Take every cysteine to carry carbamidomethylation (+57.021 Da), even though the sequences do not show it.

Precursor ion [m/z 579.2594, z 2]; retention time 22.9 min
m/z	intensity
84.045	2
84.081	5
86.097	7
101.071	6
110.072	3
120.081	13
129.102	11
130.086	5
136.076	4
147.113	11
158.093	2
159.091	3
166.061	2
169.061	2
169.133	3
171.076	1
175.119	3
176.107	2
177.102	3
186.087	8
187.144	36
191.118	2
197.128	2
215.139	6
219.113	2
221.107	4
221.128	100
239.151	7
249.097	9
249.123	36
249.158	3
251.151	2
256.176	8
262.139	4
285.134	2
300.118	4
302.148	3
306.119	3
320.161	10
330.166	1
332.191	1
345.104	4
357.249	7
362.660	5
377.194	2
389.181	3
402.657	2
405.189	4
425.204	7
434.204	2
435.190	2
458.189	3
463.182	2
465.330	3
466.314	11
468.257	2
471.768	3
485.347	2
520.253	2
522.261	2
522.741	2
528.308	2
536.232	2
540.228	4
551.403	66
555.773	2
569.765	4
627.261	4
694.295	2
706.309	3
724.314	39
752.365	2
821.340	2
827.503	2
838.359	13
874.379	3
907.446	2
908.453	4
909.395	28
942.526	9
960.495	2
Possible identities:
#1 TFANPSDYDK (confidence 99%)
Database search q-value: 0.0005 | Organism: Psylliodes chrysocephalus | Termini: one end was not made by the enzyme
Fragment assignments:
84.081 → imm K-NH3
120.081 → imm F
129.102 → y1-H2O
130.086 → y1-NH3
136.076 → imm Y
147.113 → y1
158.093 → int AN-CO
186.087 → int AN
191.118 → int FA-CO
219.113 → int FA
221.128 → a2
249.123 → b2
262.139 → y2
300.118 → int PSD
302.148 → b3-H2O
320.161 → b3
362.660 → y6++
425.204 → y3
434.204 → b4
463.182 → int PSDY
540.228 → y4
627.261 → y5
706.309 → y6-H2O
724.314 → y6
838.359 → y7
909.395 → y8

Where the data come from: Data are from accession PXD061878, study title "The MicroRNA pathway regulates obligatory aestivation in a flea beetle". The material is from Psylliodes chrysocephalus. The proteins underwent trypsin digestion. Measured on Q Exactive (HCD).